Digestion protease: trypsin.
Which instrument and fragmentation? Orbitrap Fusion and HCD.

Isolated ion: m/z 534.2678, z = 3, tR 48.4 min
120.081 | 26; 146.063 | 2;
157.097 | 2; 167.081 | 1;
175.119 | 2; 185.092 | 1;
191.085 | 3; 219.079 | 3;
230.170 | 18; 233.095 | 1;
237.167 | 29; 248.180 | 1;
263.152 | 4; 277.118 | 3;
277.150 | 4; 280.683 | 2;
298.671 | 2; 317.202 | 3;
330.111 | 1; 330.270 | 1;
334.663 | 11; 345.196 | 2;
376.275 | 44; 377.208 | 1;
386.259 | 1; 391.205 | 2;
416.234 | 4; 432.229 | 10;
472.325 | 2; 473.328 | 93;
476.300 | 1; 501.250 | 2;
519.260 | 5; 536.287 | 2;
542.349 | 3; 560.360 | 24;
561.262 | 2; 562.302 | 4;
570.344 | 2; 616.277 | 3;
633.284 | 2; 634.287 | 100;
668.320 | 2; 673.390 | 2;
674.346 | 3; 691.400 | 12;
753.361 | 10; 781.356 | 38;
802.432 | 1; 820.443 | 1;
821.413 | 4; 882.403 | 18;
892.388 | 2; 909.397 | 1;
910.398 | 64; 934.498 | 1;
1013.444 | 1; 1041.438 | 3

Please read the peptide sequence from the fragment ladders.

The precursor has m/z 534.2678 and charge 3+, which gives a neutral mass of 1599.782 Da.

From the C-terminus, the y series, with water plus one proton (19.018) as its origin:
y1 376.275: +357.257 = K(+229.16)
y2 473.328: +97.053 = P
y3 560.360: +87.032 = S
y4 691.400: +131.040 = M
y5 820.443: +129.043 = E
Step from the final y ion to the whole peptide (MH+): 780.35 = a stretch that the mass alone does not identify

In the b series, reading runs from the N-terminus and begins at a proton (1.007):
b1 317.202: +316.195 = S with the terminal +229.16
b2 432.229: +115.027 = D
b3 519.260: +87.031 = S
b4 634.287: +115.027 = D
b5 781.356: +147.069 = F
b6 910.398: +129.042 = E
b7 1041.438: +131.040 = M
Delta mass, final b ion to full peptide (MH+ minus water): 541.34 = a stretch that the mass alone does not identify

Peptide: [TMT6plex]-SDSDFEMSPK[TMT6plex] | calculated mass: 1599.786 Da.

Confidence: 99%
Peaks accounted for:
376.28  y1 +K[TMT6plex]
473.33  y2 +P
237.17  y2++
560.36  y3 +S
280.68  y3++
691.40  y4 +M
820.44  y5 +E
317.20  b1 +[TMT6plex]-S
432.23  b2 +D
519.26  b3 +S
634.29  b4 +D
781.36  b5 +F
910.40  b6 +E
1041.44  b7 +M
542.35  y3-H2O
673.39  y4-H2O
802.43  y5-H2O
501.25  b3-H2O
616.28  b4-H2O
892.39  b6-H2O
753.36  a5
882.40  a6
1013.44  a7
157.10  internal SP-CO
167.08  internal SP-H2O
185.09  internal SP
191.09  internal MS-CO
219.08  internal MS
277.12  internal FE
120.08  Imm-F
230.17  tag ion